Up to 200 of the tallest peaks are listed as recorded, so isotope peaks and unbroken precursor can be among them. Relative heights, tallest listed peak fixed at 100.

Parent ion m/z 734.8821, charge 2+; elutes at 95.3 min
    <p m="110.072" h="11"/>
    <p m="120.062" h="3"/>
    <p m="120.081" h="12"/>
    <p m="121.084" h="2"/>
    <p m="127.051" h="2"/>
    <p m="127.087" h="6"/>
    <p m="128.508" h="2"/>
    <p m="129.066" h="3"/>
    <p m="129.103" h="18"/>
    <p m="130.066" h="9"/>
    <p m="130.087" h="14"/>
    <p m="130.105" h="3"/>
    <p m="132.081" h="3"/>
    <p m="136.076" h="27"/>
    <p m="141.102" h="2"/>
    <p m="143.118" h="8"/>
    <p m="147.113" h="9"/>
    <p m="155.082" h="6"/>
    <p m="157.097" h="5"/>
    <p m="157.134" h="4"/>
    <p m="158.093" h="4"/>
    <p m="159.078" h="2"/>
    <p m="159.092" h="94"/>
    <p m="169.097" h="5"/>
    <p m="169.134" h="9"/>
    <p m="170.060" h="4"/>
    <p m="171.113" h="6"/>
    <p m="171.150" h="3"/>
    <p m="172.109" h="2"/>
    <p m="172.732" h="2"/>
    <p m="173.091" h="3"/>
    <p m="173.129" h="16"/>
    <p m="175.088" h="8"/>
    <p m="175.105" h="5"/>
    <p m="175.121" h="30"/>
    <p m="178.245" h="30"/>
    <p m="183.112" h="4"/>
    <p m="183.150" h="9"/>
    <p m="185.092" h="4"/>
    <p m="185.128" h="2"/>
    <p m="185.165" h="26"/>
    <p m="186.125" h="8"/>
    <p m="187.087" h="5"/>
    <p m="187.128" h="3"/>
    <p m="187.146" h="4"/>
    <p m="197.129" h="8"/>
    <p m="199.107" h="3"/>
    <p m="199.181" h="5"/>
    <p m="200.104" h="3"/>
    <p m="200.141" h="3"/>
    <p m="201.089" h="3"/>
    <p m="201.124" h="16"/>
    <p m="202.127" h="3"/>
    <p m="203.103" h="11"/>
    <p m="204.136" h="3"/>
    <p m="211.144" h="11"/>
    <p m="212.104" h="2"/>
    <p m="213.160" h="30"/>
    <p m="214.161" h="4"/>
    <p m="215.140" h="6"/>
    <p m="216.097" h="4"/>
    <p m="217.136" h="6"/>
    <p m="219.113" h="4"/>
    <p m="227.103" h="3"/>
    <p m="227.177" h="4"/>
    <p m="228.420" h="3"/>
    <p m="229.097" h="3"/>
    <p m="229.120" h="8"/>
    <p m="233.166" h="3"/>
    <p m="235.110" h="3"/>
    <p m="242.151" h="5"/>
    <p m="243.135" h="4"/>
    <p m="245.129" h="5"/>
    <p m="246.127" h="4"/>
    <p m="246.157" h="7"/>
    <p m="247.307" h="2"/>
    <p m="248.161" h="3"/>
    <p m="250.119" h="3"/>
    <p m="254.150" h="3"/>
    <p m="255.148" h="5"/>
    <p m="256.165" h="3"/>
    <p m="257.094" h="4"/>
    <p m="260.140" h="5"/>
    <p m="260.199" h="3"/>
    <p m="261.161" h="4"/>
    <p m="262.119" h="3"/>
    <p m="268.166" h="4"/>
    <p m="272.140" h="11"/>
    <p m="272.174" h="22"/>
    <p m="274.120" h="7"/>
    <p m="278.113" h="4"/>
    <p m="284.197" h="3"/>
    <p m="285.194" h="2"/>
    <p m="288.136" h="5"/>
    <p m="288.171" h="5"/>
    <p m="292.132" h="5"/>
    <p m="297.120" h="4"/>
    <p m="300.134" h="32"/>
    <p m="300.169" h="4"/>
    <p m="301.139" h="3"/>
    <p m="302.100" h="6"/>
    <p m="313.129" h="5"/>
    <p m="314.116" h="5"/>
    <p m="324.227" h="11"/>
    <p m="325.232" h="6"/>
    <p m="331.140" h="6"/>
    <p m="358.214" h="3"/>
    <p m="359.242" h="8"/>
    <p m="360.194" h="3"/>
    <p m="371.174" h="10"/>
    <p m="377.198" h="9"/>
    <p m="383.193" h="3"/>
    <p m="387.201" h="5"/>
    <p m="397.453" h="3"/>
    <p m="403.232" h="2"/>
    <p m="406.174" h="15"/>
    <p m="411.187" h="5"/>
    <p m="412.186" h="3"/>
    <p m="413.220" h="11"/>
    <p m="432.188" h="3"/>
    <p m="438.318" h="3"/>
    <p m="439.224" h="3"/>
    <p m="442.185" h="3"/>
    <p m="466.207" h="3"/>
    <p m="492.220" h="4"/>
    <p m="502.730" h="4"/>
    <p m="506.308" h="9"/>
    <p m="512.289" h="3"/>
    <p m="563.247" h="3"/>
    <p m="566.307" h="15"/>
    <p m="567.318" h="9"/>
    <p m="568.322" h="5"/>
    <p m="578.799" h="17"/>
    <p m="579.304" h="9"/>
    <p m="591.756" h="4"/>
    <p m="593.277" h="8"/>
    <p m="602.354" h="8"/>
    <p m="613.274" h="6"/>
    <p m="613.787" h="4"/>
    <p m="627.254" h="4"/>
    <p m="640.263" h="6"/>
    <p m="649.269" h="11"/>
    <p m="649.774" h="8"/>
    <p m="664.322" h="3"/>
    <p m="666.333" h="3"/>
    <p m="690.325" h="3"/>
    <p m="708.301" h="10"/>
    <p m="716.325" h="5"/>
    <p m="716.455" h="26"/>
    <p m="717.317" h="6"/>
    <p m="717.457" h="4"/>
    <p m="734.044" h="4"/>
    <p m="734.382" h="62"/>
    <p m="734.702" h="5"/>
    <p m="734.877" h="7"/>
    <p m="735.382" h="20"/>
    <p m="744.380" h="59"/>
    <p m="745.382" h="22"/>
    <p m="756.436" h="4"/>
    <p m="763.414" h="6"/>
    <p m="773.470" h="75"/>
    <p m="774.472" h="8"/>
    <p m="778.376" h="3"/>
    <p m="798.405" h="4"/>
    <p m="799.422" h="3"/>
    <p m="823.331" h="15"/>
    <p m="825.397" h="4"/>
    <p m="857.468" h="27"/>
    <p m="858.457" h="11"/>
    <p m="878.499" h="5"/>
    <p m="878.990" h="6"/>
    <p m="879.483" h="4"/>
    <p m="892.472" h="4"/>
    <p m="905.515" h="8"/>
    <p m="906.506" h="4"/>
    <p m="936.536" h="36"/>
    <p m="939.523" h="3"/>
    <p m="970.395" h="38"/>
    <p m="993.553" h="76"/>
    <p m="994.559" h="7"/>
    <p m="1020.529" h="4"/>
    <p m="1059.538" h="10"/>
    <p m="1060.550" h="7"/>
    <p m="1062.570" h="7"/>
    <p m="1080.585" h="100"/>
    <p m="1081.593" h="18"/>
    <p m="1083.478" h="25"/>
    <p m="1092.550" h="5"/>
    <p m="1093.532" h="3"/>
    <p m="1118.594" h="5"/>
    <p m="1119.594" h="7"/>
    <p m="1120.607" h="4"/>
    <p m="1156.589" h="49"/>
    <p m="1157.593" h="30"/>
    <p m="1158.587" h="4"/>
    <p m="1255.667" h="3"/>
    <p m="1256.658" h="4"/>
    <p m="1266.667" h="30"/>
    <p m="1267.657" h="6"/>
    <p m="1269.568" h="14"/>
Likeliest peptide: TTWSGYGPLFLAR (secure)
Mods: none | Calculated mass: 1467.7510 Da | Error: -1.0 ppm | Explained intensity: 32% | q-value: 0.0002 | Neutral mass: 1467.750 Da | Specificity: one end was not made by the enzyme
Fragment annotation: imm F 120.08; imm F iso1 121.08; imm Y 136.08; y1-NH3 158.09; imm W 159.09; y1 175.12; b2-H2O 185.09; b2 203.10; y2 246.16; int GPL 268.17; int GYG 278.11; int WSG-H2O 313.13; int WSG 331.14; int PLF 358.21; y3 359.24; b3-H2O 371.17; int TWSG 432.19; y4 506.31; y6 716.46; y6 iso1 717.46; y7-NH3 756.44; y7 773.47; y7 iso1 774.47; y8 936.54; y9 993.55; y9 iso1 994.56; y10-H2O 1062.57; y10 1080.59; y10 iso1 1081.59; y11 1266.67

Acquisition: organism=Moorella thermoacetica ATCC 39073. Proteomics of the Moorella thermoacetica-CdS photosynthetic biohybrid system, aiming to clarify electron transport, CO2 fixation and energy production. Sample conditions: strain: ATCC 39073. For digestion, trypsin was used. The instrument was Orbitrap Fusion Lumos, and the fragmentation method was HCD.